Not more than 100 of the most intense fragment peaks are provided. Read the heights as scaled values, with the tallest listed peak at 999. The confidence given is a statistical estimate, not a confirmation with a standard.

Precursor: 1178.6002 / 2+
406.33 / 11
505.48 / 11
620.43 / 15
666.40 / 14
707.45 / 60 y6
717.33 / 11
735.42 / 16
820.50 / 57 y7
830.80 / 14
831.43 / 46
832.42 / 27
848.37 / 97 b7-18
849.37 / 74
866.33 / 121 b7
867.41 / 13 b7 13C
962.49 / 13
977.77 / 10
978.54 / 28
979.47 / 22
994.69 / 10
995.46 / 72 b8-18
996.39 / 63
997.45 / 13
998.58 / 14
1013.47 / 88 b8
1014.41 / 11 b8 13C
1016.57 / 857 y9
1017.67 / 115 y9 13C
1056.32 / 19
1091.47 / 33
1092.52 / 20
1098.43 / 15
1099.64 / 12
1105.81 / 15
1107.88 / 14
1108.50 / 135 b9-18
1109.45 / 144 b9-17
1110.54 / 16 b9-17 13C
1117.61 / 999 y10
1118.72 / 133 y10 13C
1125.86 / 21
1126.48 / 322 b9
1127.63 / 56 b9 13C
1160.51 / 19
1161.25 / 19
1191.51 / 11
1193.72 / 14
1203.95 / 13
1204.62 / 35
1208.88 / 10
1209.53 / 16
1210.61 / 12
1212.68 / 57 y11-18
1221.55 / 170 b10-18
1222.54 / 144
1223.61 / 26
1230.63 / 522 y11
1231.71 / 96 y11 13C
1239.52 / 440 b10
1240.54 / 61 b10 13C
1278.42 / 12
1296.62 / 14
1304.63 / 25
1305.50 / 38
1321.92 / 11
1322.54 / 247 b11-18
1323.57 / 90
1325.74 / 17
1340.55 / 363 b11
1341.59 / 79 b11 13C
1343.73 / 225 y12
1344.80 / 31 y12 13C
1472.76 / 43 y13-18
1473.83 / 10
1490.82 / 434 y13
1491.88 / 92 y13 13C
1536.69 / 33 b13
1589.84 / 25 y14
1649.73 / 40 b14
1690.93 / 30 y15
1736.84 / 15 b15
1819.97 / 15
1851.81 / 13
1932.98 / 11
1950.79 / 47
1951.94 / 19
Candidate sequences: {"MNQYETVFILTPVLSDVQMK": "firm"}
Elemental formula: C106H170N24O32S2
Organism: Bacteroides thetaiotaomicron
Order taken from the database: M1-E5, P12-V13, D16-K20

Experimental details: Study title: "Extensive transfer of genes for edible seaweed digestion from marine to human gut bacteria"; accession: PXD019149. The sample originates from Bacteroides thetaiotaomicron. Sample conditions: strain: 3731. Digestion was done with trypsin. The instrument in this experiment was LTQ Orbitrap Classic; ions were fragmented by CID. Fragment masses are of low resolution, good to about 0.5 m/z.